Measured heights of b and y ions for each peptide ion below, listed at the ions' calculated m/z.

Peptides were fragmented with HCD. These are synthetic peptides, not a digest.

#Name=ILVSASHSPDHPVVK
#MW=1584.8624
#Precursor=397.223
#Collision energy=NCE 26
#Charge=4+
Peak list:
147.113; 1057 (y(1)),
173.128; 267 (y(3)^2),
221.655; 1099 (y(4)^2),
227.175; 2109 (b(2)),
246.181; 878 (y(2)),
290.184; 206 (y(5)^2),
339.182; 169 (y(9)^3),
345.250; 130 (y(3)),
368.193; 227 (y(10)^3),
391.872; 652 (y(11)^3),
396.224; 351 (y(7)^2),
420.883; 2783 (y(12)^3),
439.740; 632 (y(8)^2),
442.302; 2063 (y(4)),
453.905; 3945 (y(13)^3),
491.600; 435 (y(14)^3),
508.270; 1437 (y(9)^2),
551.786; 1060 (y(10)^2),
579.361; 836 (y(5)),
587.304; 2072 (y(11)^2),
630.820; 10000 (y(12)^2),
680.354; 1376 (y(13)^2),
791.441; 1071 (y(7)),
878.473; 847 (y(8))
//

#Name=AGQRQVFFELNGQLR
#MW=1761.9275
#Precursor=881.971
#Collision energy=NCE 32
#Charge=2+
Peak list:
129.066; 711 (b(2)),
175.119; 10000 (y(1)),
257.124; 990 (b(3)),
288.203; 1043 (y(2)),
413.226; 6221 (b(4)),
541.284; 1655 (b(5)),
587.326; 1499 (y(5)),
640.353; 3237 (b(6)),
700.410; 8325 (y(6)),
787.421; 3008 (b(7)),
817.942; 1293 (y(13)^2),
829.453; 3542 (y(7)),
934.489; 2690 (b(8)),
976.521; 5767 (y(8)),
1063.532; 8442 (b(9)),
1123.589; 8848 (y(9)),
1176.616; 1633 (b(10)),
1222.658; 4216 (y(10)),
1290.659; 1498 (b(11)),
1350.716; 3069 (y(11))
//

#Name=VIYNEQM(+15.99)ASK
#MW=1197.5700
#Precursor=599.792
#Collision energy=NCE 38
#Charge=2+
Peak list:
147.113; 2489 (y(1)),
213.160; 10000 (b(2)),
234.145; 3906 (y(2)),
305.182; 4431 (y(3)),
376.223; 311 (b(3)),
412.184; 370 (y(7)^2),
452.217; 6108 (y(4)),
490.266; 210 (b(4)),
580.276; 3401 (y(5)),
619.309; 306 (b(5)),
709.319; 4558 (y(6)),
823.361; 7124 (y(7)),
986.425; 7651 (y(8)),
1099.509; 572 (y(9))
//

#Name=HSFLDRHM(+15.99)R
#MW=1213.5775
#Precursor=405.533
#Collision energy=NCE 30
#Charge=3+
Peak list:
175.119; 9204 (y(1)),
225.098; 5347 (b(2)),
308.161; 2888 (y(4)^2),
372.167; 627 (b(3)),
378.693; 578 (b(6)^2),
459.213; 801 (y(3)),
485.251; 831 (b(4)),
495.751; 3647 (y(7)^2),
539.267; 10000 (y(8)^2),
600.278; 1682 (b(5)),
756.379; 738 (b(6))
//

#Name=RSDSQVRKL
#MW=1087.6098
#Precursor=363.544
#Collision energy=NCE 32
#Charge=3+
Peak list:
132.102; 1109 (y(1)),
244.140; 2100 (b(2)),
260.197; 761 (y(2)),
359.167; 10000 (b(3)),
365.732; 334 (y(6)^2),
415.217; 1381 (b(7)^2),
416.298; 1919 (y(3)),
446.199; 3176 (b(4)),
479.265; 1726 (b(8)^2),
515.366; 3462 (y(4)),
574.258; 1166 (b(5)),
643.425; 425 (y(5)),
673.326; 385 (b(6))
//

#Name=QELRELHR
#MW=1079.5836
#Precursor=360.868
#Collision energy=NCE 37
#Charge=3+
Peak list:
156.593; 1025 (y(2)^2),
175.119; 10000 (y(1)),
312.178; 3452 (y(2)),
355.706; 399 (y(5)^2),
412.248; 1559 (y(6)^2),
425.262; 925 (y(3)),
476.770; 462 (y(7)^2),
554.305; 1251 (y(4))
//